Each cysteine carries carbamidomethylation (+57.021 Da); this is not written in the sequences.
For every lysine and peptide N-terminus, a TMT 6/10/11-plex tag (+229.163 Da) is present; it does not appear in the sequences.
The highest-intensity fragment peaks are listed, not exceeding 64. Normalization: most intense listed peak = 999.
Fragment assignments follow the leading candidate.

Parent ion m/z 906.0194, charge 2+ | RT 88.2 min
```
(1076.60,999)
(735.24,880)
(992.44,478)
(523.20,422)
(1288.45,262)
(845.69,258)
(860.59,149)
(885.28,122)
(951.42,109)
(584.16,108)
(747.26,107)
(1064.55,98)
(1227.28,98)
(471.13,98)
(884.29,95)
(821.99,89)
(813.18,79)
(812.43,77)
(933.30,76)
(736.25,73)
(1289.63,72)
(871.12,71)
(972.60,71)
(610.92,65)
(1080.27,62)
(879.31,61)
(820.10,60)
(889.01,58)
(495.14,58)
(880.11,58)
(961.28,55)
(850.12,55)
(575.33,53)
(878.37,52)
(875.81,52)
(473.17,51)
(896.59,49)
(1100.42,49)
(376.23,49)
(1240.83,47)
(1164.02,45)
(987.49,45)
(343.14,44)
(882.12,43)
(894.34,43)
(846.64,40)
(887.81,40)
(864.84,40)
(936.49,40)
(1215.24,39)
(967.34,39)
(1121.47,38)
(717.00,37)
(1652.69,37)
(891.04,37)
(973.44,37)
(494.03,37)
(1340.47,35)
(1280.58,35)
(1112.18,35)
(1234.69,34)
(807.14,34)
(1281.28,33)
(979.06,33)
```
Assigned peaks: 1076.60 = b7+, 735.24 = y4+, 523.20 = y2+, 1288.45 = b9+, 860.59 = b5+, 951.42 = y6+, 584.16 = b3+, 747.26 = b4+, 1064.55 = y7+, 1227.28 = y8+, 471.13 = b2+, 736.25 = y4+ iso1, 1289.63 = b9+ iso1, 961.28 = b6+, 376.23 = y1+, 343.14 = b1+, 1340.47 = y9+
Likeliest peptide: IQIYLTDPDFK [very strong, 99%]
PTMs: only the fixed ones; Error: -2.2 ppm; Matched intensity: 54%; Bond coverage: 9 of 10; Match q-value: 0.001; From protein: E3 ubiquitin-protein ligase TTC3 (Ttc3, O88196); Position in protein: 662-672; Species: Mus musculus; Precursor neutral mass: 1810.024 Da

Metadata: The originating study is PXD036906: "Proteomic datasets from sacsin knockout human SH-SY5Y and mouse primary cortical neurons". Origin (species): Mus musculus. Protease used: trypsin. MS/MS fragmentation: CID. MS2 resolution: low (0.5 m/z tolerance).